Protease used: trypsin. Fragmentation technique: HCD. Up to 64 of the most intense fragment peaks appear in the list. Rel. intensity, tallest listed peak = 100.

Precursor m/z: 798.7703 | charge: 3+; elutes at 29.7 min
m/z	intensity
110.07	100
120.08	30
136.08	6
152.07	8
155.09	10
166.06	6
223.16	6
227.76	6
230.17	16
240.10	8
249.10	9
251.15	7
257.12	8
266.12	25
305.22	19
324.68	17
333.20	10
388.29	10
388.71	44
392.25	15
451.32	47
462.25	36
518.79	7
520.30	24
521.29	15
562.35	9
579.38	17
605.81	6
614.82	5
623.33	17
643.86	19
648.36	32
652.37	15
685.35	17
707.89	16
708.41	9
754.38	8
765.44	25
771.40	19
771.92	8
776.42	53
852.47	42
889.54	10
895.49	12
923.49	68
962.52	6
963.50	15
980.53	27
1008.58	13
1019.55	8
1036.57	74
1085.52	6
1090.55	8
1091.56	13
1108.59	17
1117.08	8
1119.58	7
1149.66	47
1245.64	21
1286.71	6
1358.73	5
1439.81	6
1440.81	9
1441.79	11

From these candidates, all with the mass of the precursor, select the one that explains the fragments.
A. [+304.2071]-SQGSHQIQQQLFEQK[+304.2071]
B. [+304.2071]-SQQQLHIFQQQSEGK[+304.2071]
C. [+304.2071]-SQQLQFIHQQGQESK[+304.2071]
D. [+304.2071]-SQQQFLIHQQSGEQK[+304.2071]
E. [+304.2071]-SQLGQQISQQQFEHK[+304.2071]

The answer is [+304.2071]-SQQQFLIHQQSGEQK[+304.2071], option D. For the b and y ions, the match counts are 5 for A, 12 for B, 16 for C, 21 for D and 3 for E.

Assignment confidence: confident
Fragment assignments:
ion	m/z
y1	451.32
y2	579.38
y3	708.41
y4	765.44
y5	852.47
y6	980.53
y7	1108.59
y8	1245.64
y8 2+	623.33
y9	1358.73
b1	392.25
b2	520.30
b3	648.36
b4	776.42
b5	923.49
b6	1036.57
b7	1149.66
b8	1286.71
b8 2+	643.86
b9 2+	707.89
b10 2+	771.92
y2-NH3	562.35
y6-H2O	962.52
y6-NH3	963.50
y7-NH3	1091.56
y8-NH3 2+	614.82
b6-NH3	1019.55
a5	895.49
a6	1008.58
internal-IH-CO	223.16
internal-IH	251.15
internal-QQ	257.12
internal-HQ	266.12
imm. H	110.07
imm. F	120.08
intact tag	305.22